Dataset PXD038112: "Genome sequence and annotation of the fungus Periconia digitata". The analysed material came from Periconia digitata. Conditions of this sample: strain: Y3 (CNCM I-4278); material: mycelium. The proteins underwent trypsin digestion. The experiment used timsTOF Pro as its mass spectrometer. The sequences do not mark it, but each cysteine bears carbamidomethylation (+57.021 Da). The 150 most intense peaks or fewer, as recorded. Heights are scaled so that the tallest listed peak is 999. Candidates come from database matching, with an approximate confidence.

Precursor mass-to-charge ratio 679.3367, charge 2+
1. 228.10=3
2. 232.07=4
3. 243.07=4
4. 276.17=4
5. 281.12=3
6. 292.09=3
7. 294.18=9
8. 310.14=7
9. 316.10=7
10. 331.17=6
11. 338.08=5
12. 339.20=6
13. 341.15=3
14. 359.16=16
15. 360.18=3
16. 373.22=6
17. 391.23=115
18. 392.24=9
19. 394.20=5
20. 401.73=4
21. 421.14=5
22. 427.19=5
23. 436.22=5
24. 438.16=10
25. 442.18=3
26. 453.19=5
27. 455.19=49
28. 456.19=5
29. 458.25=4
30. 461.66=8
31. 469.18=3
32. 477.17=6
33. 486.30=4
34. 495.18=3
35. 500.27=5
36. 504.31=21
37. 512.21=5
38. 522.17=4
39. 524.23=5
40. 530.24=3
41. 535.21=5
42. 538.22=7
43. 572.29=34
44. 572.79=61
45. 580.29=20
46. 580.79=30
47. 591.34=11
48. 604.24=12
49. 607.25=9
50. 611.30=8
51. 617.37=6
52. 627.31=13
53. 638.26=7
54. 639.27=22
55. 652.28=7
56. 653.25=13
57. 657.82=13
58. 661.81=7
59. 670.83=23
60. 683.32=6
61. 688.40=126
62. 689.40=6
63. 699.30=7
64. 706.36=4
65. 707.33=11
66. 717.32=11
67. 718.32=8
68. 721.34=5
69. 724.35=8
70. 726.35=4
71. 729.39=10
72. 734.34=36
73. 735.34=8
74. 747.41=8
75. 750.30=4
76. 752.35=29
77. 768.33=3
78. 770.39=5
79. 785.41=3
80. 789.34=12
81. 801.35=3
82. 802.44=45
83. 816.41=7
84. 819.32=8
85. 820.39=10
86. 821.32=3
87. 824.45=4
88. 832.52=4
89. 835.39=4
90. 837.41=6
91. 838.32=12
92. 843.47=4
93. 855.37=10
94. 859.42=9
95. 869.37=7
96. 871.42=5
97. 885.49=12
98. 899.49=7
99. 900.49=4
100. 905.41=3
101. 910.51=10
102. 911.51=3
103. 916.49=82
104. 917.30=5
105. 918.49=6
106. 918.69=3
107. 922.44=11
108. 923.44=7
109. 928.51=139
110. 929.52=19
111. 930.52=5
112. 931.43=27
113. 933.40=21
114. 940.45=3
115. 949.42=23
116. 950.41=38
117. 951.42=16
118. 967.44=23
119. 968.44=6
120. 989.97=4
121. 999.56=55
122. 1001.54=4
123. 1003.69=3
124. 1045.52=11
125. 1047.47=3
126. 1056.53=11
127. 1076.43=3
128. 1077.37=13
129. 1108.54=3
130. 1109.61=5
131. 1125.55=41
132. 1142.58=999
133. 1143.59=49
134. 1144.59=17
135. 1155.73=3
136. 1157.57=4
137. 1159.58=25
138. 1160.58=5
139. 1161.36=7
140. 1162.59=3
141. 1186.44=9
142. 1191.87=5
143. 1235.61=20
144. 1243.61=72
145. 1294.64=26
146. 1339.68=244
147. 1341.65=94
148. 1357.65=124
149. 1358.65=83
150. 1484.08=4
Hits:
1. NTPENNPSIPFK 99%
Mods: none | Theoretical neutral mass: 1356.6674 Da | Precursor error: -6.3 ppm | Backbone bonds with an ion: 10 of 11
Ions assigned: y2-H2O 276.17; y2 294.18; y3-H2O 373.22; y3 391.23; y3 isotope 392.24; y7++ 401.73; b4 442.18; PENN internal 455.19; PENN internal isotope 456.19; y4-H2O 486.30; y4 504.31; b5-H2O 538.22; y5 591.34; PENNPS internal 639.27; b6-NH3 653.25; precursor-NH3++ 670.83; y6 688.40; y6 isotope 689.40; b7-NH3 750.30; y7-NH3 785.41; y7 802.44; y8 916.49; b9-H2O 949.42; b9-NH3 950.41; b9-NH3 isotope 951.42; b9 967.44; b9 isotope 968.44; y9 1045.52; b10-NH3 1047.47; y10-NH3 1125.55; y10 1142.58; y10 isotope 1143.59; y10 2nd isotope 1144.59; y11 1243.61